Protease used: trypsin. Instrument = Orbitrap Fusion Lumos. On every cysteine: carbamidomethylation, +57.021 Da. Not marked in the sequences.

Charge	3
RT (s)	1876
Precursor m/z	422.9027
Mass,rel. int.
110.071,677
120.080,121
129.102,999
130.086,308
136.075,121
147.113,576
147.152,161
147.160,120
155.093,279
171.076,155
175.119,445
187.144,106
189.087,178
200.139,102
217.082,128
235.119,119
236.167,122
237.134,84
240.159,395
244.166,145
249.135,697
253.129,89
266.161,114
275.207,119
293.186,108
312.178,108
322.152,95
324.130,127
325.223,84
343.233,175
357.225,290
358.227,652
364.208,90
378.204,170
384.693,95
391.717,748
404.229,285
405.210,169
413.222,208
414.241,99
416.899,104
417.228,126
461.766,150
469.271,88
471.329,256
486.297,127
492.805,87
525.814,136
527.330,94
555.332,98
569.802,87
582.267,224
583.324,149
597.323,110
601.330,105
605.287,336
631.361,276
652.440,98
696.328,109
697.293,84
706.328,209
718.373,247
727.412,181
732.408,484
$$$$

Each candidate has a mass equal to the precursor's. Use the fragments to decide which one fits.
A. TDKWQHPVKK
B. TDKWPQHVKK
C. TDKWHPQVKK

The answer is A. In terms of matched b and y ions, the counts are 8 for A, 6 for B and 6 for C.

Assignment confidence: 0.99
Peak identities: immonium H (110.071); y1-H2O (129.102); y1-NH3 (130.086); y1 (147.113); a2 (189.087); b2 (217.082); y4++ (236.167); y2 (275.207); PVK internal (325.223); precursor-H2O+++ (416.899); precursor-NH3+++ (417.228); y7++ (461.766); y4 (471.329); y8++ (525.814); y9++ (583.324)